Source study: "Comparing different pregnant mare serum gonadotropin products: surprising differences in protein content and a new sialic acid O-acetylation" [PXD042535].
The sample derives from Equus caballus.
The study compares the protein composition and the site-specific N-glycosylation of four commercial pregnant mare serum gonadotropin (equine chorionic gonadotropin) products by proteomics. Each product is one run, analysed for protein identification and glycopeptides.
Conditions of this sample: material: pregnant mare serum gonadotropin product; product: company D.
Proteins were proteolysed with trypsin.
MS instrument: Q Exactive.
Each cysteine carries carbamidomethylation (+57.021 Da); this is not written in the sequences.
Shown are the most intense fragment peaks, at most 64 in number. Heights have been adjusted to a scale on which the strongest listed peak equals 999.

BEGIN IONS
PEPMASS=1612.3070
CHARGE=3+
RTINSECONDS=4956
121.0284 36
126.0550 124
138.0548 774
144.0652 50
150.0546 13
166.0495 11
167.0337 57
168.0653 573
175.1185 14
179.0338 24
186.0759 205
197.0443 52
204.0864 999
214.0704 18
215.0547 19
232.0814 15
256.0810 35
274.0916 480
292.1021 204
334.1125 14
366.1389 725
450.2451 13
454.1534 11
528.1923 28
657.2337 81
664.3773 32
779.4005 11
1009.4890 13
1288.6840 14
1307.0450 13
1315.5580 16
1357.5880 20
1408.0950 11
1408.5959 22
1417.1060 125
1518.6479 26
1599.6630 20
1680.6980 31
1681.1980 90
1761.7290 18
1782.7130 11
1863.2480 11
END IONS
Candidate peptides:
1) TYQASYFYCDAN(HexNAc4Hex5NeuAc2)HTEDTIQFR (prob. 90%)
Modified residues: an N-glycan of composition HexNAc4Hex5NeuAc2 on N12 | Molecular formula: C200H296N36O100S | Monoisotopic mass: 4833.8904 Da | Mass error: +1.8 ppm | Bonds covered: 5 of 20 | Protein: Lipocalin/cytosolic fatty-acid binding domain-containing protein (LOC100050100, A0A9L0RPN5) | Protein positions: 61-81 | Protein's organism: Equus caballus
Peak assignments: {"138.0548": "oxonium HexNAc fragment", "144.0652": "oxonium HexNAc fragment", "168.0653": "oxonium HexNAc-2H2O", "175.1185": "y1", "186.0759": "oxonium HexNAc-H2O", "204.0864": "oxonium HexNAc", "274.0916": "oxonium NeuAc-H2O", "292.1021": "oxonium NeuAc", "366.1389": "oxonium HexHexNAc", "450.2451": "y3", "528.1923": "oxonium Hex2HexNAc", "657.2337": "oxonium HexHexNAcNeuAc", "664.3773": "y5", "779.4005": "y6", "1009.4890": "y8", "1315.5580": "Y0^2", "1417.1060": "Y1^2", "1518.6479": "Y2^2", "1599.6630": "Y3^2", "1680.6980": "Y4^2", "1681.1980": "Y4^2+i", "1761.7290": "Y5^2"}